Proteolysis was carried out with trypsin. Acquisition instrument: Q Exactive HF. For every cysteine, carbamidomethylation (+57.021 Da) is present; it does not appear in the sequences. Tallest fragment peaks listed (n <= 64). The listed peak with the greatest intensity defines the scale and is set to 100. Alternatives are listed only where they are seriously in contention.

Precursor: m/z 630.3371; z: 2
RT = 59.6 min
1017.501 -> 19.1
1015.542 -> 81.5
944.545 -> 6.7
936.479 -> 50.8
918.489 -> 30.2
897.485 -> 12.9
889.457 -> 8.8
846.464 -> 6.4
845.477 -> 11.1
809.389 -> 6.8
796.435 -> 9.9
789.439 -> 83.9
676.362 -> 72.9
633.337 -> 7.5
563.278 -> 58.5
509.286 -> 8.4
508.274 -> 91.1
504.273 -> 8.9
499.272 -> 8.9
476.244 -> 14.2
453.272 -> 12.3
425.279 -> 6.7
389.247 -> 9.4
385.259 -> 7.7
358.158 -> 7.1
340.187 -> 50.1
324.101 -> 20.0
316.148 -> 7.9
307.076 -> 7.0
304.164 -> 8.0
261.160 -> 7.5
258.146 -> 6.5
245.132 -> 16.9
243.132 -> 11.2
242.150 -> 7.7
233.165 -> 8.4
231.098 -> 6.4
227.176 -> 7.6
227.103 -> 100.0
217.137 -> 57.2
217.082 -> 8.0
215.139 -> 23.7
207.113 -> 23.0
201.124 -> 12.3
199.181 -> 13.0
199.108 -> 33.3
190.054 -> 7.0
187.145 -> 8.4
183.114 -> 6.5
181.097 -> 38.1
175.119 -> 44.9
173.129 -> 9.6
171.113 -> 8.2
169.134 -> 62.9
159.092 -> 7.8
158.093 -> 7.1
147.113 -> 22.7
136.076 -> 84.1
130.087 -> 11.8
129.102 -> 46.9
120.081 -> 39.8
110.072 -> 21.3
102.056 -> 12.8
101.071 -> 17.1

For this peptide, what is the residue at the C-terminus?
R = arginine.

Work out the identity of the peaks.
imm(E) (102.056); y(1)-NH3 (158.093); y(1) (175.119); a(2) (217.137); b(2) (245.132); y(2) (304.164); internal-PEI (340.187); internal-PEII (453.272); y(4) (476.244); y(9)-H2O 2+ (499.272); y(9) 2+ (508.274); y(5) (563.278); y(6) (676.362); y(7) (789.439); y(8) (918.489); y(9) (1015.542)

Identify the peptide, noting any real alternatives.
LMPEIISTAER
ID confidence: confident